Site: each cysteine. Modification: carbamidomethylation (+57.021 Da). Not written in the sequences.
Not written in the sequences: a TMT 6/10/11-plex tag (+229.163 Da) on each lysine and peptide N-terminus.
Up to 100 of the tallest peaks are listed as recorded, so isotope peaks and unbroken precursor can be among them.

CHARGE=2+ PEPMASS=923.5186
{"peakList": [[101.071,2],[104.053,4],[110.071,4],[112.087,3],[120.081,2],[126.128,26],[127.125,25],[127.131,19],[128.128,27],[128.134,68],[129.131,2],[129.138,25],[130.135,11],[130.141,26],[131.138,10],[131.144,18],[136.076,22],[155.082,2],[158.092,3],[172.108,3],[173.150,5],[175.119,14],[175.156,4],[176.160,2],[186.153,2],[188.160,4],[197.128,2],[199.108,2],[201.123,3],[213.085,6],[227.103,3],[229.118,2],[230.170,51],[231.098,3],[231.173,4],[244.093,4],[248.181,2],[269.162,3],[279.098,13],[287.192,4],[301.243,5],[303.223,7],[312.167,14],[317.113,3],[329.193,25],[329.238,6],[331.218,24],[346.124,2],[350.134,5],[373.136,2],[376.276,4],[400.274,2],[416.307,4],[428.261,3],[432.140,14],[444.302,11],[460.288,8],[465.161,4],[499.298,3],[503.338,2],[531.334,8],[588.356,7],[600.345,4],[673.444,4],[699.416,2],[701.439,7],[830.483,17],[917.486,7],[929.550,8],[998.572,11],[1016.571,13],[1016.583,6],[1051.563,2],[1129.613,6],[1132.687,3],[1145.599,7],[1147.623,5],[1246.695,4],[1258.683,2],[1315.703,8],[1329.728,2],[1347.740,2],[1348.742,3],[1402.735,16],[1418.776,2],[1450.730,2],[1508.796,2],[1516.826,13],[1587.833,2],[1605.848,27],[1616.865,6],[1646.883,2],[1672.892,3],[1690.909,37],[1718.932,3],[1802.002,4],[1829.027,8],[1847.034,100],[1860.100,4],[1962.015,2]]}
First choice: TLSGLEVSMVTAVPGR
How sure: almost certain, 99%
Modified residues: only the fixed ones; Precursor mass error: -0.3 ppm; Matched intensity: 60%; Bonds covered: 14 of 15; Protein match: Glutathione reductase, mitochondrial (GSR, P00390); Taxon: Homo sapiens
Matched peaks:
m/z 175.119: y1 +R
m/z 329.193: y3 +PG
m/z 428.261: y4 +V
m/z 499.298: y5 +A
m/z 600.345: y6 +T
m/z 699.416: y7 +V
m/z 917.486: y9 +SM
m/z 1145.599: y11 +EV
m/z 1258.683: y12 +L
m/z 1315.703: y13 +G
m/z 1402.735: y14 +S
m/z 331.218: b1 +T
m/z 444.302: b2 +L
m/z 531.334: b3 +S
m/z 588.356: b4 +G
m/z 701.439: b5 +L
m/z 830.483: b6 +E
m/z 929.550: b7 +V
m/z 1016.583: b8 +S
m/z 1147.623: b9 +M
m/z 1246.695: b10 +V
m/z 1347.740: b11 +T
m/z 1418.776: b12 +A
m/z 158.092: y1-NH3
m/z 312.167: y3-NH3
m/z 998.572: b8-H2O
m/z 1129.613: b9-H2O
m/z 1329.728: b11-H2O
m/z 303.223: a1
m/z 416.307: a2
m/z 503.338: a3
m/z 673.444: a5
m/z 104.053: immonium M
m/z 112.087: immonium R-NH3
m/z 230.170: tag ion
m/z 126.128: tag reporter
m/z 127.125: tag reporter
m/z 127.131: tag reporter
m/z 128.128: tag reporter
m/z 128.134: tag reporter
m/z 129.131: tag reporter
m/z 129.138: tag reporter
m/z 130.135: tag reporter
m/z 130.141: tag reporter
m/z 131.138: tag reporter
m/z 131.144: tag reporter
m/z 231.173: tag ion 13C
m/z 1348.742: b11 13C

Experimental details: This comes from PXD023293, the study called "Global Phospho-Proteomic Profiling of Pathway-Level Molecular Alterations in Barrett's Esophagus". The sample analysed here came from Homo sapiens. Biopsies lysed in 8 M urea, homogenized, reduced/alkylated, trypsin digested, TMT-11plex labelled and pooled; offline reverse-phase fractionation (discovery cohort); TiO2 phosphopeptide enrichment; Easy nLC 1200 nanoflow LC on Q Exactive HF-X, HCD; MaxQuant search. Sample details: material: esophageal biopsy; multiplexed: Barrett's esophagus, paired adjacent normal and non-Barrett's control biopsies. The digestion used trypsin. The spectra were recorded on Q Exactive HF-X. Multiply charged fragments may be listed at their singly charged m/z, since the data were charge-deconvoluted.